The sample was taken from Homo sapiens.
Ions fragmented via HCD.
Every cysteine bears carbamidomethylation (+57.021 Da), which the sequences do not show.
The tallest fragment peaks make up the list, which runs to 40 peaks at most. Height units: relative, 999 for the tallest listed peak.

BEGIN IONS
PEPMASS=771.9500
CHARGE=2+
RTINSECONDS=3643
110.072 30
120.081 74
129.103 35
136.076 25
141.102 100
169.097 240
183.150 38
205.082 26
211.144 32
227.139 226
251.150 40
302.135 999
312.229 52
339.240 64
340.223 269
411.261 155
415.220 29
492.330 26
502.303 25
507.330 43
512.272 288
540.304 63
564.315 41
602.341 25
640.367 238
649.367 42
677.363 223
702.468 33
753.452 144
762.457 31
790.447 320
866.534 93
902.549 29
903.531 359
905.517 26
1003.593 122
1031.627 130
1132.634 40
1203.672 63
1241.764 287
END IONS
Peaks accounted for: 302.135 [y3]; 903.531 [b8]; 790.447 [b7]; 512.272 [y5]; 1241.764 [b11]; 340.223 [b3]; 169.097 [int(PA)]; 640.367 [y6]; 227.139 [b2]; 677.363 [b6]; 411.261 [b4]; 753.452 [y7]; 1031.627 [b9]; 1003.593 [y9]; 141.102 [int(PA-CO)]; 866.534 [y8]; 339.240 [int(LKP)]; 1203.672 [y11]; 540.304 [b5]; 312.229 [a3]; 649.367 [a6]; 251.150 [int(HL)]; 1132.634 [y10]; 183.150 [int(PL-CO)]; 211.144 [int(PL)]; 110.072 [immonium H]; 415.220 [y4]; 492.330 [int(HLLK)]; 205.082 [y2]; 602.341 [y11 2+]; 502.303 [y9 2+]
Likeliest peptide: (+42.01)-ALLAEHLLKPLPAD
Certainty: 99%
Chemical formula: C72H119N17O20; Calculated mass: 1541.8817 Da; Matched intensity: 93%; Backbone bonds with an ion: 11 of 13; Species: Homo sapiens; Order not shown by the fragments: A1-L2, A13-D14